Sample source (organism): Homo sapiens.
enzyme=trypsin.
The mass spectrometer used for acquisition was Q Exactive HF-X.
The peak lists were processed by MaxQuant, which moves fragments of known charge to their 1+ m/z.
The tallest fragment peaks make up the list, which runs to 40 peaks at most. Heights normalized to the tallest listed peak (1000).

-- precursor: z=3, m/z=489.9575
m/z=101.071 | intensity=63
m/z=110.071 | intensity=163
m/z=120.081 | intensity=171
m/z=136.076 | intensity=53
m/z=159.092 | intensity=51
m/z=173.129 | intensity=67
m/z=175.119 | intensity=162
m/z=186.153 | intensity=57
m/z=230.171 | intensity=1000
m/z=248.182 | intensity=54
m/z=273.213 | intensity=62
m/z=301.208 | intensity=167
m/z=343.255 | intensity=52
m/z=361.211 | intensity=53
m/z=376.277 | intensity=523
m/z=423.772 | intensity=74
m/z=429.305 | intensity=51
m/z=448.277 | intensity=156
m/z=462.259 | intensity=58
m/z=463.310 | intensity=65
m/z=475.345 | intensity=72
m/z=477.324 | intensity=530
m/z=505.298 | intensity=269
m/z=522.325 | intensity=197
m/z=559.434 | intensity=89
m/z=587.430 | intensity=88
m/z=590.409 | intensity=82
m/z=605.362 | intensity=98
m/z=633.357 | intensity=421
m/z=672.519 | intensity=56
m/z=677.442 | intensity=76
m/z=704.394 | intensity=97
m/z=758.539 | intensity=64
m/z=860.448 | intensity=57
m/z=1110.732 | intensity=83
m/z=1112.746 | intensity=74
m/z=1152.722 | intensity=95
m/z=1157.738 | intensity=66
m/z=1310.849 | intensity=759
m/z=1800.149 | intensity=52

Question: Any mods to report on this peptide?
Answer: Yes, namely a TMT 6/10/11-plex tag on the N-terminus and a TMT 6/10/11-plex tag on K10.

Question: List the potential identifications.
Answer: [+229.1629]-AFGQASSLTK[+229.1629]
Confidence: near certain, 99%

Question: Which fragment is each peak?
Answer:
- imm Q, 101.071
- imm F, 120.081
- cleaved tag, 230.171
- a1, 273.213
- b1, 301.208
- y1, 376.277
- b2, 448.277
- y2, 477.324
- b3, 505.298
- y3, 590.409
- a4, 605.362
- b4, 633.357
- y4, 677.442
- b5, 704.394
- b7-H2O, 860.448

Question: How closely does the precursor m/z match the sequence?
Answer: The calculated m/z is 489.9572, so the error is +0.5 ppm.

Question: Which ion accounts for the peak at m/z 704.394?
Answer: m/z 704.394 corresponds to b5, i.e. the first 5 residues (AFGQA), charge 1+.

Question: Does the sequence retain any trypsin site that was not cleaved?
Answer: The peptide contains none.

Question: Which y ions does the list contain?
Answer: y1, y2, y3 and y4.